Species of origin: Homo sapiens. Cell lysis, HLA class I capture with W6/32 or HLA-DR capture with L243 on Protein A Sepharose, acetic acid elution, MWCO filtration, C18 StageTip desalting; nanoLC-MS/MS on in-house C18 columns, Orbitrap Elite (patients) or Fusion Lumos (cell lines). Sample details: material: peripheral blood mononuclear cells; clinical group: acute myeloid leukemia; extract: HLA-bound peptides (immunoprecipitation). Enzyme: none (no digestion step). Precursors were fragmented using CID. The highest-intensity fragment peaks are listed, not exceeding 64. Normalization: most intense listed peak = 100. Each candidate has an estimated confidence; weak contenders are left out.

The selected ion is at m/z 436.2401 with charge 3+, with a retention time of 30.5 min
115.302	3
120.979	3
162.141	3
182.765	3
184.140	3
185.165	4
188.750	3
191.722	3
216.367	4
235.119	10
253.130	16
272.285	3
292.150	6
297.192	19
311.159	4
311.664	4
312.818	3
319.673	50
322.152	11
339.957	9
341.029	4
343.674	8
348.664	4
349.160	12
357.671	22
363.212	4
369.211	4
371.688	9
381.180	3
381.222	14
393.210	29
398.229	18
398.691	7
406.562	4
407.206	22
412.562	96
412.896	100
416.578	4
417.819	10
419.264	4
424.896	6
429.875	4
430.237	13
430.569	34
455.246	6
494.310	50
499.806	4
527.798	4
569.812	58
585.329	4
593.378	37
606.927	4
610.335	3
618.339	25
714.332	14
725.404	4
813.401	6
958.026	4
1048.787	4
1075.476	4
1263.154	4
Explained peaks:
253.130 → y2
381.222 → y3
494.310 → y4
593.378 → y5
297.192 → y5^2
569.812 → y10^2
618.339 → y11^2
412.562 → y11^3
292.150 → b6^2
714.332 → b7
357.671 → b7^2
813.401 → b8
407.206 → b8^2
527.798 → b10^2
235.119 → y2-18
363.212 → y3-18
348.664 → b7-18^2
349.160 → b7-17^2
398.691 → b8-17^2
430.237 → prec-18^3
430.569 → prec-17^3
412.896 → y11^3+i
What it could be:
  APSRNGMVLKPH: confident
Mods: none; Theoretical neutral mass: 1305.6976 Da; Mass error: +0.7 ppm; Bonds covered: 7 of 11; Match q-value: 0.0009; Source protein: Large ribosomal subunit protein eL13 (RPL13, P26373); Location: 2-13; Observed mass: 1305.698 Da; Stretches of unproven order: S3-G6, P11-H12